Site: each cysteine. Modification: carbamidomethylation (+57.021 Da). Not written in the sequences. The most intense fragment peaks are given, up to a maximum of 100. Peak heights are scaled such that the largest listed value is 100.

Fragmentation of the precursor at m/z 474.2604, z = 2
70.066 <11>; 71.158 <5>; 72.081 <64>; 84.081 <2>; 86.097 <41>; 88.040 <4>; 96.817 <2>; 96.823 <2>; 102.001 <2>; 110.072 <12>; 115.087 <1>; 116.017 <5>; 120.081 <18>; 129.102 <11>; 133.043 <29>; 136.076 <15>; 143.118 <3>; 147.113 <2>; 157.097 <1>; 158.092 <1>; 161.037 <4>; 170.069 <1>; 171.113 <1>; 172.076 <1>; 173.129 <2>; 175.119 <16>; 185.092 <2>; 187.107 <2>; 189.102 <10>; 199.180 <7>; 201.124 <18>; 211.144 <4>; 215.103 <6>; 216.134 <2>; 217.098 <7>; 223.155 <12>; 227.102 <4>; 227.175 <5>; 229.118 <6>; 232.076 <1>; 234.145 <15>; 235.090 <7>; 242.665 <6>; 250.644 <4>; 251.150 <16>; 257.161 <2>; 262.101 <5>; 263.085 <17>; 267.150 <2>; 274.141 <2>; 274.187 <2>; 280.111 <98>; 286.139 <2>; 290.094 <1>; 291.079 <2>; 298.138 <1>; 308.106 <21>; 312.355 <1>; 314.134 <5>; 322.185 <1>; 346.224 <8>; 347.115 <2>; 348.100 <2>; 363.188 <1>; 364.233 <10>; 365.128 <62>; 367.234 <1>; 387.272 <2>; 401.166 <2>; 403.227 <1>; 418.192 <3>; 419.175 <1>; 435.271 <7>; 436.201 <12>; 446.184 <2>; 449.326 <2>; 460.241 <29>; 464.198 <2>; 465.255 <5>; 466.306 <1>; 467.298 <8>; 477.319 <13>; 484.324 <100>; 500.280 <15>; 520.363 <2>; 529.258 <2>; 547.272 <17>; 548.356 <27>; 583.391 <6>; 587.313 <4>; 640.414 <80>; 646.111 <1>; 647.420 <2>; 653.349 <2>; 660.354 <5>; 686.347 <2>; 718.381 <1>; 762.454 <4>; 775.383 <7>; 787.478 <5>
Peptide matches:
1) CFGVPLVR, 99%
PTMs: only the fixed ones | Molecular formula: C43H70N12O10S | Calculated mass: 946.5059 Da | Mass error: +0.4 ppm | Matched intensity: 61% | Backbone bonds with an ion: 7 of 7 | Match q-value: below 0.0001 | Measured neutral mass: 946.506 Da | Order not shown by the fragments: none
Interpreted peaks: {"175.119": "y1", "274.187": "y2", "387.272": "y3", "484.324": "y4", "242.665": "y4(2+)", "583.391": "y5", "640.414": "y6", "787.478": "y7", "308.106": "b2", "365.128": "b3", "464.198": "b4", "158.092": "y1-NH3", "257.161": "y2-NH3", "467.298": "y4-NH3", "290.094": "b2-H2O", "347.115": "b3-H2O", "446.184": "b4-H2O", "133.043": "a1", "280.111": "a2", "436.201": "a4", "465.255": "precursor-H2O(2+)", "129.102": "int GV-CO", "157.097": "int GV", "211.144": "int PL", "367.234": "int GVPL", "70.066": "immonium P", "72.081": "immonium V", "86.097": "immonium L/I", "120.081": "immonium F"}
Apparently also in the isolation window: HILIAVDLSPESK [z=3] - y1 147.113, y2 234.145, b2 251.150, y3 363.188, b3 364.233, y4 460.241, b4 477.319, y5 547.272, b5 548.356, b6 647.420, y6 660.354, b7 762.454, y7 775.383

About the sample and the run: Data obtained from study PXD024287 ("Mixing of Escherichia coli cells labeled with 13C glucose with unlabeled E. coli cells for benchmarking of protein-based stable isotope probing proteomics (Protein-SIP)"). The analysed material came from Escherichia coli. Sample details: strain: K-12; material: cell pellet; medium: M9 minimal medium with glucose. Proteolysis was carried out with trypsin. The fragmentation method was HCD, and the measurements were made on Q Exactive Plus.